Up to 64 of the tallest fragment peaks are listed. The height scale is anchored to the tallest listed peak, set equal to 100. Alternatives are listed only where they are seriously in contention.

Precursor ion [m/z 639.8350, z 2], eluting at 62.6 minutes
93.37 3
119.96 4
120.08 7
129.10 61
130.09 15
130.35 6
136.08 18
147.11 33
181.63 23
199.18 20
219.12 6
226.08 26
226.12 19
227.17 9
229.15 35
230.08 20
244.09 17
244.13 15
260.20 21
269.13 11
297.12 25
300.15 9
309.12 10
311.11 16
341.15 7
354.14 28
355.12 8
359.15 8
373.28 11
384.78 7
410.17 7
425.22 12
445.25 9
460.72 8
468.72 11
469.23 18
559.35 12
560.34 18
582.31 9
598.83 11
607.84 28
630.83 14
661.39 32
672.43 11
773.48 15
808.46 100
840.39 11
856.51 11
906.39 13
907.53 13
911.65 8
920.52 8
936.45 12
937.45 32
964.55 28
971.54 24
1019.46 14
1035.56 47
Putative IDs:
* DKDM[+15.9949]TLGELLK | secure, 99%
Formula: C54H95N13O20S
Bond coverage: 9 of 10
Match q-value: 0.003
Neutral mass: 1277.655 Da
Assignments: y1-H2O (129.10), y1-NH3 (130.09), y1 (147.11), b2-H2O (226.12), b2 (244.13), y2 (260.20), int. LGE (300.15), b3-H2O (341.15), b3 (359.15), y3 (373.28), y5 (559.35), y10(2+) (582.31), precursor-CH4SO(2+) (607.84), precursor-H2O(2+) (630.83), y6 (672.43), y7 (773.48), b8 (906.39), y8 (920.52), y9-CH4SO (971.54), b9 (1019.46)

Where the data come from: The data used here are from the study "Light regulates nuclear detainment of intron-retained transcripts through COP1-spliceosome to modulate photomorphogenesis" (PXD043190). The sample was taken from Arabidopsis thaliana. Sample details: genotype: DCS1 overexpression (YFP tag); treatment: immunoprecipitation bait DCS1 (YFP tag). The protease here was trypsin. Fragmentation: HCD; instrument: Orbitrap Fusion.